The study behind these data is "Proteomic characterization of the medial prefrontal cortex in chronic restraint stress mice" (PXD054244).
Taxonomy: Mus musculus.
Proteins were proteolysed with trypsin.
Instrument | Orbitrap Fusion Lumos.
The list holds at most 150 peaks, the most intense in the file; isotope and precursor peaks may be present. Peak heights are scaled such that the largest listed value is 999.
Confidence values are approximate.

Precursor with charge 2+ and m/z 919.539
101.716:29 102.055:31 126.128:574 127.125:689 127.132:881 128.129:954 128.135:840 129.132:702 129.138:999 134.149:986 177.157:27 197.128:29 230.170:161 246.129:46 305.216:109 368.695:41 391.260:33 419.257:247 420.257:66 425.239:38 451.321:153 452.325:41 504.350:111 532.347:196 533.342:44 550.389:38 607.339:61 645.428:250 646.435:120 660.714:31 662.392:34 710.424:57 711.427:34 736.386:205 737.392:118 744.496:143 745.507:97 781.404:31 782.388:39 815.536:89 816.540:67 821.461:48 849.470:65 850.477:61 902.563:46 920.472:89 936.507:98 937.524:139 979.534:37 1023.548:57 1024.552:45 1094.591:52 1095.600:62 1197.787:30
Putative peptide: (tmtpro)-NILVASPEC(cam)VK(tmtpro) (prob. 0.99)
Modifications: a TMTpro tag on the N-terminus, carbamidomethylation on C9 and a TMTpro tag on K11 | Formula: C69[13C]14H142N16[15N]4O23S | Theoretical neutral mass: 1837.0629 Da | Share of listed intensity explained: 86% | Bonds covered: 9 of 10 | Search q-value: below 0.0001 | Protein: Protein-tyrosine kinase 2-beta (Ptk2b, Q9QVP9) | Protein positions: 554-564 | Precursor neutral mass: 1837.063 Da
Ions assigned: 129.138 tag reporter, 134.149 tag reporter, 128.129 tag reporter, 127.132 tag reporter, 128.135 tag reporter, 129.132 tag reporter, 127.125 tag reporter, 126.128 tag reporter, 645.428 b3+, 419.257 b1+, 532.347 b2+, 451.321 y1+, 744.496 b4+, 646.435 b3+ isotope, 504.350 a2+, 305.216 intact tag, 936.507 y5+, 815.536 b5+, 816.540 b5+ isotope, 420.257 b1+ isotope, 1095.600 y7+ isotope, 710.424 y3+, 1023.548 y6+, 1094.591 y7+, 821.461 y4-H2O+, 902.563 b6+, 1024.552 y6+ isotope, 452.325 y1+ isotope, 550.389 y2+, 711.427 y3+ isotope, 391.260 a1+, 102.055 imm(E)